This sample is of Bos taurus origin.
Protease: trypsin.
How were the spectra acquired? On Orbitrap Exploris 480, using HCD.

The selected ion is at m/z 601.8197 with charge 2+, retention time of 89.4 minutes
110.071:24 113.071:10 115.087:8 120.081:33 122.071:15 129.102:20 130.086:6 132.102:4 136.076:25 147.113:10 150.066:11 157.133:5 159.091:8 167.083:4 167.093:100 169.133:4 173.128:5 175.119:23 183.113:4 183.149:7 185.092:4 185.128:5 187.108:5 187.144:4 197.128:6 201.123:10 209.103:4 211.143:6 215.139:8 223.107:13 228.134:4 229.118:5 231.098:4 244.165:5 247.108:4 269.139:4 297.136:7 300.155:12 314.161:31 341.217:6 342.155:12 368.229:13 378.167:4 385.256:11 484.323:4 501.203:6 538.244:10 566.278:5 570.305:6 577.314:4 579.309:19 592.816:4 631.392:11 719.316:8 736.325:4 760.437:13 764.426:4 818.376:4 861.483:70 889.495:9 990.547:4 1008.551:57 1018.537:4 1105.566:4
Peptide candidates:
  H(cam)FTEFVPLR (prob. 75%)
  (cam)-HFTEFVPLR (prob. 15%)
These differ only in where the modification sits.
Protein's organism: Bos taurus
Labelled peaks for the first candidate: 110.071 (immonium H); 120.081 (immonium F); 167.093 (a1); 169.133 (internal-VP-CO); 175.119 (y1); 183.149 (internal-PL-CO); 197.128 (internal-VP); 211.143 (internal-PL); 231.098 (internal-TE); 314.161 (a2); 342.155 (b2); 368.229 (y3-NH3); 378.167 (internal-FTE); 385.256 (y3); 484.323 (y4); 592.816 (parent-H2O^2); 631.392 (y5); 719.316 (b5); 760.437 (y6); 818.376 (b6); 861.483 (y7); 990.547 (y8-H2O); 1008.551 (y8)